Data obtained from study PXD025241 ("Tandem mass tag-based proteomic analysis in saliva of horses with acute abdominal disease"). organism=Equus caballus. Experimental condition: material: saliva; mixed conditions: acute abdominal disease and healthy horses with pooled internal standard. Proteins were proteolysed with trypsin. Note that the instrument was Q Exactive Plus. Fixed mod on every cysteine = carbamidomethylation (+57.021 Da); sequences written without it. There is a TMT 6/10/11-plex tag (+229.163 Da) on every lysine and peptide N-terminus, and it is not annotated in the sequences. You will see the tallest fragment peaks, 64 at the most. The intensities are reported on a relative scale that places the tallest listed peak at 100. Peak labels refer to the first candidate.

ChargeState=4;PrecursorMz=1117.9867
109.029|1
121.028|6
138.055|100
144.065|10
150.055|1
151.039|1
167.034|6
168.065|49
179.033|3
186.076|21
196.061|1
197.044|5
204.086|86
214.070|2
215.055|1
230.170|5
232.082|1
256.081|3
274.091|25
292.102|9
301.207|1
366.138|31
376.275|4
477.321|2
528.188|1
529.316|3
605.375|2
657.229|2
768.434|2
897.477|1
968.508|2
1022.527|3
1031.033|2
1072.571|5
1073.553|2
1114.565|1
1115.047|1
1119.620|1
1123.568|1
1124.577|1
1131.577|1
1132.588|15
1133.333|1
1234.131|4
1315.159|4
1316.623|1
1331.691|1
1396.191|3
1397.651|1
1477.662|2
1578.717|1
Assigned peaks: 376.275 is y(1) +K | 477.321 is y(2) +T | 605.375 is y(3) +Q | 768.434 is y(4) +Y | 897.477 is y(5) +E | 968.508 is y(6) +A | 1131.577 is y(7) +Y | 1331.691 is y(9) +SL | 301.207 is b(1) +A | 529.316 is b(3) +LD | 1114.565 is y(7)-NH3 | 138.055 is ox HexNAc fragment | 144.065 is ox HexNAc fragment | 168.065 is ox HexNAc-2H2O | 186.076 is ox HexNAc-H2O | 204.086 is ox HexNAc | 274.091 is ox NeuAc-H2O | 292.102 is ox NeuAc | 366.138 is ox HexHexNAc | 528.188 is ox Hex2HexNAc | 657.229 is ox HexHexNAcNeuAc | 1031.033 is Y0²⁺ | 1132.588 is Y1²⁺ | 1234.131 is Y2²⁺ | 1315.159 is Y3²⁺ | 1396.191 is Y4²⁺ | 230.170 is intact tag
Assignment: ALDN[+2407.8518]SSLYAEYQTK
Confidence: fairly high
Modifications: an N-glycan of composition HexNAc5Hex5NeuAc2 on N4
Formula: C178[13C]8H296N26[15N]2O96
Error: -3.9 ppm
Order taken from the database: L2-D3, N4-S5, S6-L7